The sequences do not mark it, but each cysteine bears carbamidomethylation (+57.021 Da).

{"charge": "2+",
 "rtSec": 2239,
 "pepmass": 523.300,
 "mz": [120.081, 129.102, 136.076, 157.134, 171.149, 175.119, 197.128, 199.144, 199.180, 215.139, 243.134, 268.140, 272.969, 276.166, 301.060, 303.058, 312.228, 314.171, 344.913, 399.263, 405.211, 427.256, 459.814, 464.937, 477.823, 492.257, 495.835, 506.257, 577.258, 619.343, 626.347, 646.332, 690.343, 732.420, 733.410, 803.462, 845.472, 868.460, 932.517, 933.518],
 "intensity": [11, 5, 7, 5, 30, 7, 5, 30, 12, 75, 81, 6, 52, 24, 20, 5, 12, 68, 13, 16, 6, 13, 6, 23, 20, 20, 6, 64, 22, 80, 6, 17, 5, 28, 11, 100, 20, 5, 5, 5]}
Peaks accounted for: 175.119 -> y1 +R | 276.166 -> y2 +T | 405.211 -> y3 +Q(deam) | 506.257 -> y4 +T | 619.343 -> y5 +I | 732.420 -> y6 +L | 803.462 -> y7 +A | 932.517 -> y8 +E | 243.134 -> b2 +LE | 314.171 -> b3 +A | 427.256 -> b4 +L | 215.139 -> a2 | 399.263 -> a4 | 933.518 -> y8 iso1
Interpretation: LEALITQ(deam)TR - high, 99%
Share of listed intensity explained: 60%
Bond coverage: 8 of 8
Observed mass: 1044.585 Da
Order not shown by the fragments: none

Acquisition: Organism of origin: Homo sapiens. The proteins were cleaved with trypsin. Fragmentation = HCD.